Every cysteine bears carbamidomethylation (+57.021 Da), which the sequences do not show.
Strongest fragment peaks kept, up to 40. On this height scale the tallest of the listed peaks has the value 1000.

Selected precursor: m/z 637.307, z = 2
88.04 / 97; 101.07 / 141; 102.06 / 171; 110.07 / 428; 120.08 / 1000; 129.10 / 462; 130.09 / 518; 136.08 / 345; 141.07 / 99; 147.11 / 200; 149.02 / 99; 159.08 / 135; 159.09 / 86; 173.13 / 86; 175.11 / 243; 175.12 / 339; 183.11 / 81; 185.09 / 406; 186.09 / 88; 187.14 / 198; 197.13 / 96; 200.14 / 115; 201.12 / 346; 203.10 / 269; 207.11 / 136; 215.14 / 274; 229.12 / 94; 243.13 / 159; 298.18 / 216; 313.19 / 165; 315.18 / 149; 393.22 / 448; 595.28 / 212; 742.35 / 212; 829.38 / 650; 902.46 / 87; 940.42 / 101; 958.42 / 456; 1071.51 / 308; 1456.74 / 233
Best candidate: TTLESFSDAFR
Certainty: 99%
Close rivals: none
Theoretical neutral mass: 1272.5986 Da | Share of listed intensity explained: 58% | Backbone bonds with an ion: 7 of 10 | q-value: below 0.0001 | Taxon: Schistosoma mansoni | Measured neutral mass: 1272.599 Da
Peak annotations: immonium F 120.08 | y7+ 829.38 | y8+ 958.42 | y3+ 393.22 | b2-H2O+ 185.09 | y1+ 175.12 | y9+ 1071.51 | internal TL 215.14 | b2+ 203.10 | a2+ 175.11 | b3-H2O+ 298.18 | y5+ 595.28 | y6+ 742.35 | internal TL-CO 187.14 | immonium E 102.06 | internal LE 243.13 | y8-H2O+ 940.42 | internal TL-H2O 197.13

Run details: Source species: Schistosoma mansoni. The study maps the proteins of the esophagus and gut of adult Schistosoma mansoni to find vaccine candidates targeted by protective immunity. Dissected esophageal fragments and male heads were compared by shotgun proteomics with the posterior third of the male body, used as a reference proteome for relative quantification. Recorded for this sample: material: male posterior third (back end); time: adult, 45 days after mouse infection; sex: male. The digestion used trypsin.